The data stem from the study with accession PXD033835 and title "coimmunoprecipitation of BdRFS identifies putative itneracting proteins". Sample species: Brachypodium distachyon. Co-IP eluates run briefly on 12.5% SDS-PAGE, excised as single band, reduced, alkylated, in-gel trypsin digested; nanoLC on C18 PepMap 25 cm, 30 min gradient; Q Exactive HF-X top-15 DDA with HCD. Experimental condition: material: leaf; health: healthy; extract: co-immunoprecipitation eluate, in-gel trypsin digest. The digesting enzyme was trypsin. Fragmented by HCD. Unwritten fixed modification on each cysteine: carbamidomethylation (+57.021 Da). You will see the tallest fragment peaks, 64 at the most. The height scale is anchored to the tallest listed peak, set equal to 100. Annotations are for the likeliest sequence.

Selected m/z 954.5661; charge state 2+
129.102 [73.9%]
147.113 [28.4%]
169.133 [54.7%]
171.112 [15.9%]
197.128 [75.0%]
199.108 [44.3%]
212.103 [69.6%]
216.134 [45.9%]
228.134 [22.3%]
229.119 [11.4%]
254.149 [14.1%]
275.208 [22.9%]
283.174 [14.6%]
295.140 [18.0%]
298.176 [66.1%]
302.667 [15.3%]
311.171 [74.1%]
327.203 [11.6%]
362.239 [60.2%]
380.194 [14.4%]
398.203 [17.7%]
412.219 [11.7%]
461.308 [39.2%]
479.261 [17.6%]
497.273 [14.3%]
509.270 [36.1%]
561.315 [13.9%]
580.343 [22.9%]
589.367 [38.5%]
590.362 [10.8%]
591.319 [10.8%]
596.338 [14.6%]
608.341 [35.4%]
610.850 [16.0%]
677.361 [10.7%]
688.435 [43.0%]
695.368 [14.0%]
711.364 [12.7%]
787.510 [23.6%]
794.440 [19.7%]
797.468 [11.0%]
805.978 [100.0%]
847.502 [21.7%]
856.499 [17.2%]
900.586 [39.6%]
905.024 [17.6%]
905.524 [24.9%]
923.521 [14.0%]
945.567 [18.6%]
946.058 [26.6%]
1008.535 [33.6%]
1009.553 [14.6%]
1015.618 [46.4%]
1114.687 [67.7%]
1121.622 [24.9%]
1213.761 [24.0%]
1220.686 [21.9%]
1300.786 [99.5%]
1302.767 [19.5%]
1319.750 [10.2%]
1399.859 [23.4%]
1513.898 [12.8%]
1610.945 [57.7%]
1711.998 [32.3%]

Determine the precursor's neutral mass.
1907.118 Da. Working: subtract the proton mass 1.00728 from the m/z, then multiply by 2.

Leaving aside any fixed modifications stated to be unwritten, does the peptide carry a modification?
No, none to report.

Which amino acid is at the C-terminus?
Lysine, i.e. K.

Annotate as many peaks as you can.
147.11  y1 +K
275.21  y2 +K
362.24  y3 +S
461.31  y4 +V
589.37  y5 +Q
688.44  y6 +V
787.51  y7 +V
900.59  y8 +L
1015.62  y9 +D
1114.69  y10 +V
1213.76  y11 +V
1300.79  y12 +S
1399.86  y13 +V
1513.90  y14 +N
1610.95  y15 +P
805.98  y15++
1712.00  y16 +T
856.50  y16++
905.02  y17++ +P
197.13  b2 +VP
298.18  b3 +T
509.27  b5 +PN
608.34  b6 +V
695.37  b7 +S
794.44  b8 +V
1008.54  b10 +VD
1121.62  b11 +L
1220.69  b12 +V
1319.75  b13 +V
129.10  y1-H2O
797.47  y15-NH3++
847.50  y16-H2O++
591.32  b6-NH3
677.36  b7-H2O
169.13  a2
580.34  a6
945.57  p-H2O++
946.06  p-NH3++
171.11  int(PT-CO)
199.11  int(PT)
212.10  int(PN)
216.13  int(SK)
228.13  int(VQ)
229.12  int(DL)
311.17  int(PNV)
327.20  int(VVQ)
398.20  int(PNVS)
412.22  int(TPNV)
497.27  int(PNVSV)
596.34  int(PNVSVV)
905.52  y17++ isotope

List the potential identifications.
VPTPNVSVVDLVVQVSKK, probability 99%

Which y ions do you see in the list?
y1, y2, y3, y4, y5, y6, y7, y8, y9, y10, y11, y12, y13, y14, y15, y16 and y17.

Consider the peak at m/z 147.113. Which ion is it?
m/z 147.113 is identified as y1, representing the last residue (K), charge 1+.

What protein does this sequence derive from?
Glyceraldehyde-3-phosphate dehydrogenase (LOC100846055, A0A0Q3GPX9), residues 310 to 327.